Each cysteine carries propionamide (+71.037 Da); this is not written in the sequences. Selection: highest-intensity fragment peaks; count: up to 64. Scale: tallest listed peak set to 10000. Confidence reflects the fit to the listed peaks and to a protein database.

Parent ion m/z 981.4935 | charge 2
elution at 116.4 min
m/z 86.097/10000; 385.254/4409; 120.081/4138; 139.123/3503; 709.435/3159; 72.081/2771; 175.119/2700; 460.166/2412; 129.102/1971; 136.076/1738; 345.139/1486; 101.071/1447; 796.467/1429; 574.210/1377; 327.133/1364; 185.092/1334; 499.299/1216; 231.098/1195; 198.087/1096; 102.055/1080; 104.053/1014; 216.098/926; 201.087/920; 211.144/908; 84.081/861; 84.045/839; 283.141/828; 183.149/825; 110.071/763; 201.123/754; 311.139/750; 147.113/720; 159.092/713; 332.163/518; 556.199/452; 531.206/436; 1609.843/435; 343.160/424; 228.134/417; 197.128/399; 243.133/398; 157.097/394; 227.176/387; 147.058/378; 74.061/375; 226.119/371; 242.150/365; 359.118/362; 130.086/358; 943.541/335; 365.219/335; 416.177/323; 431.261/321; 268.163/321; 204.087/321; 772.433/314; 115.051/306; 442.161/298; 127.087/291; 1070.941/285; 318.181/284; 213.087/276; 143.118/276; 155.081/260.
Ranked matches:
1. (carb)-ATENDIANFFSPLNPIR (0.85)
2. anything else (0.15)
Modifications: carbamylation on the N-terminus | Elemental formula: C87H132N24O28 | Theoretical neutral mass: 1960.9643 Da | Error: +4.2 ppm | Bonds covered: 10 of 16 | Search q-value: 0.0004 | From protein: Heterogeneous nuclear ribonucleoprotein H3 (HNRNPH3, P31942) | Position in protein: 206-222 | Measured neutral mass: 1960.972 Da | Residues the ladder does not order: N4-D5, I6-F9, P12-L13, P15-I16
Ion assignments: 175.119 is y1 | 385.254 is y3 | 499.299 is y4 | 709.435 is y6 | 796.467 is y7 | 943.541 is y8 | 115.051 is b1 | 216.098 is b2 | 345.139 is b3 | 574.210 is b5 | 198.087 is b2-18 | 327.133 is b3-18 | 442.161 is b4-17 | 556.199 is b5-18 | 157.097 is internal SP-28 | 183.149 is internal PL-28 | 185.092 is internal SP | 211.144 is internal PL | 213.087 is internal TE-18 | 228.134 is internal LN | 231.098 is internal TE | 332.163 is internal FSP | 343.160 is internal NDI | 359.118 is internal END | 460.166 is internal TEND | 74.061 is imm. T | 84.045 is imm. E-18 | 86.097 is imm. L/I | 102.055 is imm. E | 120.081 is imm. F

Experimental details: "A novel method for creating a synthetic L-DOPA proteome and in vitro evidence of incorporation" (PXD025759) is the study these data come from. The sample was taken from Homo sapiens. SH-SY5Y pellets lysed in urea/thiourea/C7BzO, reduced (TCEP), acrylamide-alkylated, trypsin digested, C18 cleaned; pooled digest reacted with tyrosinase (borate, ascorbate, hydroxylamine, 30 °C 4 h), 3 kDa filtered; nanoLC C18 140 min, Q Exactive Plus DDA top12. Experimental condition: strain: SH-SY5Y; material: cell lysate tryptic digest (pooled, untreated cells); treatment: none (unconverted control digest); dose: none. The digest was prepared with trypsin.